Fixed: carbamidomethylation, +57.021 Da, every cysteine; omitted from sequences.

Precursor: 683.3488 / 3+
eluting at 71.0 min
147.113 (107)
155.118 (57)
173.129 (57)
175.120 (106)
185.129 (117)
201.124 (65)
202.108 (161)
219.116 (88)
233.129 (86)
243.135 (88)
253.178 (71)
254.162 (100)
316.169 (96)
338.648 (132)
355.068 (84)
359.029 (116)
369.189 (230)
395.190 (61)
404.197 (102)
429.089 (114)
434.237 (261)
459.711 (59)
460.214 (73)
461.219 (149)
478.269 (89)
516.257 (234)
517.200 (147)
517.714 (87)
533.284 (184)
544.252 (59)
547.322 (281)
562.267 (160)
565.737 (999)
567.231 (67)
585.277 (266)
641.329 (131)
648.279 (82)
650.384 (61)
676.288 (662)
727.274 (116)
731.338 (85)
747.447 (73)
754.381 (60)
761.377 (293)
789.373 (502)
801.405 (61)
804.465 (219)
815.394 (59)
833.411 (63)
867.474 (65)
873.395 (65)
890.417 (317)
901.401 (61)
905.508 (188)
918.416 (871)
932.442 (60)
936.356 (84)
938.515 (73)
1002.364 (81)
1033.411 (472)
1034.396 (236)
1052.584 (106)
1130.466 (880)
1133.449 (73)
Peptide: ISSSGVSGASYFTGSIIGTTR, probable
Monoisotopic mass: 2047.0222 Da; Precursor mass error: +1.2 ppm; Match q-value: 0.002; From protein: Photosystem II stability/assembly factor HCF136 (HCF, D7FML1); Protein's organism: Ectocarpus siliculosus; Precursor neutral mass: 2047.025 Da; Residues the ladder does not order: I1-S2, S3-S10, G14-I16, G18-T20
Peaks accounted for:
147.113 (107) none
155.118 (57) none
173.129 (57) a2
175.120 (106) y1
185.129 (117) none
201.124 (65) b2
202.108 (161) none
219.116 (88) none
233.129 (86) none
243.135 (88) none
253.178 (71) none
254.162 (100) none
316.169 (96) none
338.648 (132) none
355.068 (84) none
359.029 (116) none
369.189 (230) none
395.190 (61) none
404.197 (102) none
429.089 (114) none
434.237 (261) y4
459.711 (59) none
460.214 (73) none
461.219 (149) none
478.269 (89) none
516.257 (234) none
517.200 (147) none
517.714 (87) none
533.284 (184) none
544.252 (59) none
547.322 (281) y5
562.267 (160) none
565.737 (999) none
567.231 (67) none
585.277 (266) none
641.329 (131) none
648.279 (82) none
650.384 (61) none
676.288 (662) none
727.274 (116) none
731.338 (85) none
747.447 (73) none
754.381 (60) none
761.377 (293) none
789.373 (502) none
801.405 (61) none
804.465 (219) y8
815.394 (59) b10-18
833.411 (63) b10
867.474 (65) none
873.395 (65) none
890.417 (317) none
901.401 (61) none
905.508 (188) y9
918.416 (871) none
932.442 (60) none
936.356 (84) none
938.515 (73) none
1002.364 (81) none
1033.411 (472) none
1034.396 (236) none
1052.584 (106) y10
1130.466 (880) none
1133.449 (73) none

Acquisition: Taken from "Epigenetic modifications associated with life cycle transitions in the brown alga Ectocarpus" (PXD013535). The sample was sourced from Ectocarpus siliculosus. Sample conditions: strain: Ec32; material: histones from isolated nuclei; extract: acid-extracted histones, SDS-PAGE gel band, protease digest. The digesting enzyme was trypsin. For these measurements the instrument was Q Exactive HF-X and fragmentation was done by HCD.